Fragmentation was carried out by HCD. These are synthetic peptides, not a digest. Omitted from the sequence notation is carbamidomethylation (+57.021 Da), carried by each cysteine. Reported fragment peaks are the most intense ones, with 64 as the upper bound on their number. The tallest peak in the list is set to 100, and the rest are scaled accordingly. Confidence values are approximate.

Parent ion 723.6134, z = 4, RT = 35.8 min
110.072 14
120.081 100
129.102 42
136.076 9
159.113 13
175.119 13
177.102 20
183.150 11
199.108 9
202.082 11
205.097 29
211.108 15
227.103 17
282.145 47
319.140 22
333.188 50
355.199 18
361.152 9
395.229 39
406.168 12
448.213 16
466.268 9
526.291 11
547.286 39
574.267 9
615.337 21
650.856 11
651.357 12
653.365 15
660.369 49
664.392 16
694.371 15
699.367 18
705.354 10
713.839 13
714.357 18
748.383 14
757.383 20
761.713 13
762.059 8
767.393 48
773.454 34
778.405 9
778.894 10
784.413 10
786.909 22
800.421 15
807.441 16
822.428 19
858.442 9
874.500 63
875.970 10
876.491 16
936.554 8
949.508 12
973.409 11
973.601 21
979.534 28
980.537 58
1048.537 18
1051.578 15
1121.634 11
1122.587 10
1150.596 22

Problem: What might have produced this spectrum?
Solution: FGNSSVGFGSNSHSQAPEKVTLLVDGTR, probability 0.99

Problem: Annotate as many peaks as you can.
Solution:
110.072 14 imm H
120.081 100 imm F
129.102 42 n/a
136.076 9 n/a
159.113 13 n/a
175.119 13 y1
177.102 20 a2
183.150 11 n/a
199.108 9 int PE-CO
202.082 11 int NS
205.097 29 b2
211.108 15 n/a
227.103 17 int PE
282.145 47 n/a
319.140 22 b3
333.188 50 y3
355.199 18 int PEK
361.152 9 n/a
395.229 39 n/a
406.168 12 b4
448.213 16 y4
466.268 9 n/a
526.291 11 n/a
547.286 39 y5
574.267 9 b6-H2O
615.337 21 n/a
650.856 11 n/a
651.357 12 y18+++
653.365 15 n/a
660.369 49 y6
664.392 16 y12++
694.371 15 n/a
699.367 18 y20+++
705.354 10 n/a
713.839 13 n/a
714.357 18 n/a
748.383 14 y21+++
757.383 20 n/a
761.713 13 n/a
762.059 8 n/a
767.393 48 y22+++
773.454 34 y7
778.405 9 n/a
778.894 10 n/a
784.413 10 n/a
786.909 22 n/a
800.421 15 y23+++
807.441 16 y15++
822.428 19 n/a
858.442 9 y25+++
874.500 63 y8
875.970 10 y16++
876.491 16 n/a
936.554 8 n/a
949.508 12 n/a
973.409 11 n/a
973.601 21 n/a
979.534 28 n/a
980.537 58 n/a
1048.537 18 y20++
1051.578 15 n/a
1121.634 11 n/a
1122.587 10 n/a
1150.596 22 y22++

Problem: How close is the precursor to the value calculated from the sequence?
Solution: Error in ppm: +1.2 (calculated m/z 723.6125).